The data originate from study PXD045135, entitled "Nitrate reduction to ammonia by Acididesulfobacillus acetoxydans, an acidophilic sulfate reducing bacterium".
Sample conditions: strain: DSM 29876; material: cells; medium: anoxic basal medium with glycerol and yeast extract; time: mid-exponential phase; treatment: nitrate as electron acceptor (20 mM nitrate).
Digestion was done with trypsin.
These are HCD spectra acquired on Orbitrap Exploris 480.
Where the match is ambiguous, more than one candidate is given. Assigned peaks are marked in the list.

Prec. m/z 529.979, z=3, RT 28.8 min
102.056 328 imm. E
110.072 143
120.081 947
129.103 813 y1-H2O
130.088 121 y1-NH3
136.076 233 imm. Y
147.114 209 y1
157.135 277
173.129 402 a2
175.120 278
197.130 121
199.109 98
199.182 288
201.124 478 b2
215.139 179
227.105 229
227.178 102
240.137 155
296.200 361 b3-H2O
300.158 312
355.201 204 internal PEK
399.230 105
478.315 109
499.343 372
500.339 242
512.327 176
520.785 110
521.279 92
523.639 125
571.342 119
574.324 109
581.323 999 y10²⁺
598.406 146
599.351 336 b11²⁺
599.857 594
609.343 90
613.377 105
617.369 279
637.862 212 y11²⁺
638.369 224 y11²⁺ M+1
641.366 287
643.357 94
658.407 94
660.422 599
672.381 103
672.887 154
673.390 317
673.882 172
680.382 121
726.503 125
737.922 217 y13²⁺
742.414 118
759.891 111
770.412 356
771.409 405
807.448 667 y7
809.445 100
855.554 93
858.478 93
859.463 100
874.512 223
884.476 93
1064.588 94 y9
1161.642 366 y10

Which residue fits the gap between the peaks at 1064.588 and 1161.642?
That is a gap of 97.054, so it matches proline (P) (residue mass 97.053).

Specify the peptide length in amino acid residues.
The peptide is 14 residues long.

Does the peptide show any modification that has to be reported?
No modification to report.

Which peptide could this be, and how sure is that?
LSLLPEKPGVYLMK (99%)
Probably mixed in: LRLEEEFGGEVEKVPVKR/4 at m/z 529.30, with 175.12: y1, 598.41: y5, 641.37: b5, 726.50: y6, 770.41: b6